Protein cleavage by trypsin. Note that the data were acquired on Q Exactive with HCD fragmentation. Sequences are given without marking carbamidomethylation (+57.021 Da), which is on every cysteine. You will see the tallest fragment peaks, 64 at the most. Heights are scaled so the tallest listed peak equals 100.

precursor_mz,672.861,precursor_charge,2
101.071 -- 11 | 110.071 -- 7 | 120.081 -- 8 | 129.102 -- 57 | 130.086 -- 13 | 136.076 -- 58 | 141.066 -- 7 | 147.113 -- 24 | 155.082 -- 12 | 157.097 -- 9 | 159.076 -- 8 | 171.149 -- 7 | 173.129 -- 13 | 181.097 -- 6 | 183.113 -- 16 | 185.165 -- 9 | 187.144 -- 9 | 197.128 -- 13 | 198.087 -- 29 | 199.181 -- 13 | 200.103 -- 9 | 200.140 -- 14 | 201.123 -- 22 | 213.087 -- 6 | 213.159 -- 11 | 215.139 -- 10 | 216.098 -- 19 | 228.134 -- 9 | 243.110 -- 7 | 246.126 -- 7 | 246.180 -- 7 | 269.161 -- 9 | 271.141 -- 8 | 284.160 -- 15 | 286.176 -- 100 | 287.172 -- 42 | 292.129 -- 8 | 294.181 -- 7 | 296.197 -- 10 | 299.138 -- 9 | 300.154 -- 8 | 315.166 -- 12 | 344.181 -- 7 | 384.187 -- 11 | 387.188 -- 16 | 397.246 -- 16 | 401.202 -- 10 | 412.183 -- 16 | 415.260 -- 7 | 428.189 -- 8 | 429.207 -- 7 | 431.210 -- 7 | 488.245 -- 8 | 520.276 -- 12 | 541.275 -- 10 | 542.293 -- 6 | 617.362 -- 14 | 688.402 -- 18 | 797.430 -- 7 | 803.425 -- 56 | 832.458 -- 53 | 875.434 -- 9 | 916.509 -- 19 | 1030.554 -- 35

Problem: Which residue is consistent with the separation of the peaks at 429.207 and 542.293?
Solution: Observed 113.086, residue mass 113.084, matched to leucine or isoleucine (L/I).

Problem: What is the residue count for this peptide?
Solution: Length: 14 residues.

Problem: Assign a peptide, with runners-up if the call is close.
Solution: ASGVNIDAGNSLVK
Conf.: almost certain
Competing matches: none

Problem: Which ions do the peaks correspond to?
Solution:
  129.102 y1-H2O
  803.425 y8
  287.172 a4
  1030.554 y10
  198.087 b3-H2O
  147.113 y1
  916.509 y9
  216.098 b3
  688.402 y7
  412.183 b5-NH3
  617.362 y6
  130.086 y1-NH3
  315.166 b4
  159.076 b2
  271.141 int. GVN
  300.154 int. IDA
  246.180 y2
  429.207 b5
  243.110 int. AGN
  141.066 b2-H2O
  542.293 b6